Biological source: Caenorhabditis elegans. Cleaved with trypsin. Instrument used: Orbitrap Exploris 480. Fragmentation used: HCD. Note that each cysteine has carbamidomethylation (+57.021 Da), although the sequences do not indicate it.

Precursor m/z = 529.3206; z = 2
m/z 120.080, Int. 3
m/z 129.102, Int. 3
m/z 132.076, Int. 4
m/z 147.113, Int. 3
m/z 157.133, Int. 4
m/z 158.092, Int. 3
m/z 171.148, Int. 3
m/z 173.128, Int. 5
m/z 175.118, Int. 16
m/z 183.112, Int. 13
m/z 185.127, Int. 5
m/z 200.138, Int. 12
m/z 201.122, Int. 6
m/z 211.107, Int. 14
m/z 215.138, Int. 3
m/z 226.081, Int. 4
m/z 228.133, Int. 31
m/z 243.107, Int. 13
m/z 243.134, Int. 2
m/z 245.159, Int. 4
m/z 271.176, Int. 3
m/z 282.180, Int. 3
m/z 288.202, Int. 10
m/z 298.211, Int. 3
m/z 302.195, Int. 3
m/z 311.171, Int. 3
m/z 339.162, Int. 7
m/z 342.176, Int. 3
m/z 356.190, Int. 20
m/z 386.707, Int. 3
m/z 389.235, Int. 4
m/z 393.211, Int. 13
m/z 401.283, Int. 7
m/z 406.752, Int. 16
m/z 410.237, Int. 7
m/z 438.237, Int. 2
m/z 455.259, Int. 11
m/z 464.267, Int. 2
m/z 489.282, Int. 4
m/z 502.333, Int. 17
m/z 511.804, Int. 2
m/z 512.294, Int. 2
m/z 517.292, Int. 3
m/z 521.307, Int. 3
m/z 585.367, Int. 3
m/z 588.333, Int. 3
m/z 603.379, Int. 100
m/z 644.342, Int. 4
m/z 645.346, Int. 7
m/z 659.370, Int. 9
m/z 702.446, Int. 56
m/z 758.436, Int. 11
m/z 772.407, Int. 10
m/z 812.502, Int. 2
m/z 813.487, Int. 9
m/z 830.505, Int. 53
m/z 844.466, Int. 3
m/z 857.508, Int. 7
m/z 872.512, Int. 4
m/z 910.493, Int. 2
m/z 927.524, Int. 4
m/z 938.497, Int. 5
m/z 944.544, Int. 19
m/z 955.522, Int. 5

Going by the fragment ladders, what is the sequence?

The precursor at m/z 529.3206 with charge 2+ has a neutral mass of 1056.627 Da.

Beginning at water plus a proton (19.018), read the y ions from the C-terminus:
y1 175.118: +156.100 = R
y2 288.202: +113.084 = L/I
y3 401.283: +113.081 = L/I
y4 502.333: +101.050 = T
y5 603.379: +101.046 = T
y6 702.446: +99.067 = V
y7 830.505: +128.059 = Q
y8 944.544: +114.039 = N
Last y -> MH+ (whole peptide): 113.09 = L/I

Beginning at a proton (1.007), read the b ions from the N-terminus:
b2 228.133: +227.126 = tentatively A + R, or L/I + N, or Q + V, order unknown
b3 356.190: +128.057 = Q
b4 455.259: +99.069 = V

Peptide matched to the spectrum: LNQVTTIIR, computed mass 1056.629 Da. Note that the steps do not separate L from I.

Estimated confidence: 99%
Interpreted peaks: 603.379: y5, 702.446: y6, 830.505: y7, 228.133: b2, 356.190: b3, 944.544: y8, 502.333: y4, 175.118: y1, 406.752: y7-H2O^2, 211.107: b2-NH3, 183.112: internal-VT-H2O, 243.107: internal-NQ, 200.138: a2, 455.259: b4, 288.202: y2, 339.162: b3-NH3, 401.283: y3, 201.122: internal-VT, 173.128: internal-VT-CO, 927.524: y8-NH3, 342.176: internal-NQV, 215.138: internal-TI, 271.176: y2-NH3, 302.195: y5^2, 158.092: y1-NH3, 585.367: y5-H2O, 438.237: b4-NH3, 464.267: y8-NH3^2, 812.502: y7-H2O